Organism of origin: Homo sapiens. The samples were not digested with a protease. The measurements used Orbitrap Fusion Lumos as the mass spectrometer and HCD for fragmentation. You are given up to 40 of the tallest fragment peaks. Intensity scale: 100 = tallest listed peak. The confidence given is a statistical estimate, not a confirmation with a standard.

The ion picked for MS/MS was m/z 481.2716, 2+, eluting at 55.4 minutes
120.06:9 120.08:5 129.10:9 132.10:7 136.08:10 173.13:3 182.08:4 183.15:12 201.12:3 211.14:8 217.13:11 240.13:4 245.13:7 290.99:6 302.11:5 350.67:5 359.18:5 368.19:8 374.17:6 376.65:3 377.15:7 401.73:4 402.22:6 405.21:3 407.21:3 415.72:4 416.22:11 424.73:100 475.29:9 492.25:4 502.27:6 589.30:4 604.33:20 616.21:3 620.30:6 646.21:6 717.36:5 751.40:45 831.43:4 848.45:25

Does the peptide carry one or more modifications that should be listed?
No, there is none to report.

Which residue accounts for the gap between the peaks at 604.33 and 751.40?
Subtraction gives 147.07, which matches the residue mass of phenylalanine (F) (147.07).

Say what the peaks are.
120.08 = F immonium; 132.10 = y1; 183.15 = a2; 211.14 = b2; 217.13 = internal PF-CO; 245.13 = internal PF; 374.17 = internal PFE; 405.21 = internal FEK; 407.21 = b7-NH3++; 415.72 = b7++; 416.22 = y7-NH3++; 424.73 = y7++; 475.29 = y4; 492.25 = internal FEKS; 502.27 = internal PFEK; 589.30 = internal PFEKS; 604.33 = y5; 717.36 = internal PFEKSQ; 751.40 = y6; 831.43 = y7-NH3; 848.45 = y7

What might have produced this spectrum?
LPFEKSQL
Assignment confidence: almost certain, 99%
Alternative assignments: -

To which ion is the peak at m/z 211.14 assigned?
m/z 211.14 = b2; the first 2 residues (LP), charge 1+.

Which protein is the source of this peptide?
NEDD4-like E3 ubiquitin-protein ligase WWP2 (WWP2, O00308), residues 13 to 20.

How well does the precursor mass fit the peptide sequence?
Against the calculated m/z of 481.2713, the error is +0.6 ppm.

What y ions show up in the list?
y1, y4, y5, y6 and y7.